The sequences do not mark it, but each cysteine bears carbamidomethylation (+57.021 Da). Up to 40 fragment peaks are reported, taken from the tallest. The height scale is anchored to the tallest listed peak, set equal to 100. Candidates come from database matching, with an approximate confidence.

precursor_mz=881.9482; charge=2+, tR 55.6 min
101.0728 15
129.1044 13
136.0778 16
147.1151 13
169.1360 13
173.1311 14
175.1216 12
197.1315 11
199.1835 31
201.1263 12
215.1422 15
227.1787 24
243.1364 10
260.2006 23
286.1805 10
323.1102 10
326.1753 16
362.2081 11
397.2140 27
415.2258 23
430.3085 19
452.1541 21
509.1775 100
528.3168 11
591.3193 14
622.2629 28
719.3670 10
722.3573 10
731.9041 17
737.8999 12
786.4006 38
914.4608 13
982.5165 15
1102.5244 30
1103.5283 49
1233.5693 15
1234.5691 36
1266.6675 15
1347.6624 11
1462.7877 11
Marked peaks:
147.1151	y1+
362.2081	y3+
591.3193	y6+
722.3573	y7+
982.5165	y9+
1266.6675	y12+
1462.7877	y14+
731.9041	y14++
129.1044	y1-H2O+
101.0728	immonium Q
Proposed peptides: {"DGQPVNGLFLMGTATNK": "90%"}
Modified residues: none | Error: +5.6 ppm | Share of listed intensity explained: 17% | Cleavages seen: 7 of 16 | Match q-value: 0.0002 | Source protein: HD domain-containing protein (BTBSAS_60087, A0A1D2L385) | Position in protein: 63-79 | Species: Brochothrix thermosphacta | Measured neutral mass: 1761.882 Da
Probably mixed in: EITALMGMQPQEAWR (2+), giving y1+ 175.1216, b2+ 243.1364, b4+ 415.2258, y6+ 786.4006, y7+ 914.4608, y9+ 1102.5244, y10+ 1233.5693

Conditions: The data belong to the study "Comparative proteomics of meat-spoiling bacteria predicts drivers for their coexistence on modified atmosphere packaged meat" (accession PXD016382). Conditions of this sample: material: bacterial cells; medium: meat simulation medium; time: exponential growth phase. The digest was prepared with trypsin. Run on Q Exactive HF-X, fragmented with HCD.